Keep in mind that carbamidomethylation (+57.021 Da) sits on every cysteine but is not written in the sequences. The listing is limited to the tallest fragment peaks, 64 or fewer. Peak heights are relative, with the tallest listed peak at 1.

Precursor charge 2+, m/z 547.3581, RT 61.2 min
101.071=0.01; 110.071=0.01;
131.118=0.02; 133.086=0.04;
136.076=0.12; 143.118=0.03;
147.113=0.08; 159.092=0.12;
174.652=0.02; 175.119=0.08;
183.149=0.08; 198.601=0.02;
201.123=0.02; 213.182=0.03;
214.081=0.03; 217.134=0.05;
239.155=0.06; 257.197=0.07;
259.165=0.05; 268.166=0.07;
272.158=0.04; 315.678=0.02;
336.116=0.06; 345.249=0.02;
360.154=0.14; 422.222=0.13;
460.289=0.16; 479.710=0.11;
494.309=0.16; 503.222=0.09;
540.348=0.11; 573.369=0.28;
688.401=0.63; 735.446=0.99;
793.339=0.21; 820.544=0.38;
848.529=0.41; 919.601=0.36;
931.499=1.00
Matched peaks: 147.113 (y1 +K); 494.309 (b4); 735.446 (b6 +LQ); 848.529 (b7 +L); 820.544 (a7); 101.071 (Imm-Q)
Interpretation: (fo)-RPLVLQLVK
Estimated probability: 0.55
Also possible: something unlisted 0.45
Neutral mass: 1092.702 Da

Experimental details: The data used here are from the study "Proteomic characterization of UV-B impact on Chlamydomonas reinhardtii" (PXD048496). The specimen is from Chlamydomonas reinhardtii. Sample details: material: cells, membrane-enriched pellet; treatment: UV-B; time: 16 h; medium: High Salt Medium. Protease for the digest: trypsin. Instrument | Q Exactive HF.